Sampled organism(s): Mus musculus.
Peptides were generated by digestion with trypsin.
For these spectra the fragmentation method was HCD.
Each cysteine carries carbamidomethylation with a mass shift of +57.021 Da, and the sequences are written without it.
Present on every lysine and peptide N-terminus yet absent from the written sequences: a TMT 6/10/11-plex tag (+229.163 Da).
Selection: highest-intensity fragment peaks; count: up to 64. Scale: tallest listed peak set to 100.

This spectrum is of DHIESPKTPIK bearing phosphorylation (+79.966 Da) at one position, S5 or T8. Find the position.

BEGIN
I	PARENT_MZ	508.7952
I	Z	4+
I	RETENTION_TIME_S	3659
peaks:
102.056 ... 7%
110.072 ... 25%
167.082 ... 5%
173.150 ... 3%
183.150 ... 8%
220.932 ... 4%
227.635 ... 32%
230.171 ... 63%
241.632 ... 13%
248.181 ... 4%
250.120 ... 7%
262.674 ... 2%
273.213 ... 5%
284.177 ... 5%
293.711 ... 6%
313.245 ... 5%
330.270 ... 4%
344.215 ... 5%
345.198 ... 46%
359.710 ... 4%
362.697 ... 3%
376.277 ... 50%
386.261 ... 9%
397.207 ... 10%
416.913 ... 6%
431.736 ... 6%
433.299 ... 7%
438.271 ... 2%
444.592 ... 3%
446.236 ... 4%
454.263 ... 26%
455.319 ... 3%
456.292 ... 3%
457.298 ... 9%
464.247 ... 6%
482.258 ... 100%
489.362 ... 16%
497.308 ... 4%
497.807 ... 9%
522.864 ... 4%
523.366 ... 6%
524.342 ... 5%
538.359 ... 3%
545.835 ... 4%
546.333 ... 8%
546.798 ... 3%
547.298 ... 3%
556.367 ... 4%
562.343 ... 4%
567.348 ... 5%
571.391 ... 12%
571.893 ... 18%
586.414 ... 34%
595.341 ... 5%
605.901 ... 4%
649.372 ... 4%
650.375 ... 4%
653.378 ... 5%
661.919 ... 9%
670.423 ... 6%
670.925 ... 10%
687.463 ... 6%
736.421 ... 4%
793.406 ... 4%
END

It is on S5, making the peptide DHIES[+79.9663]PKTPIK. Looking at y5++ at 522.864, y6++ at 571.391 and y4 at 687.463, the match is with S5, not with T8.

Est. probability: 0.99
Fragment assignments:
m/z 102.056: imm E
m/z 110.072: imm H
m/z 230.171: cleaved tag
m/z 241.632: b2++
m/z 293.711: y3++
m/z 345.198: b1
m/z 362.697: b4++
m/z 376.277: y1
m/z 397.207: b5-H3PO4++
m/z 454.263: a2
m/z 455.319: internal PK
m/z 464.247: b2-H2O
m/z 482.258: b2
m/z 489.362: y2
m/z 522.864: y5++
m/z 538.359: internal PKT-H2O
m/z 556.367: internal PKT
m/z 567.348: a3
m/z 571.391: y6++
m/z 586.414: y3
m/z 595.341: b3
m/z 605.901: y7-H3PO4++
m/z 687.463: y4
m/z 793.406: b5-H3PO4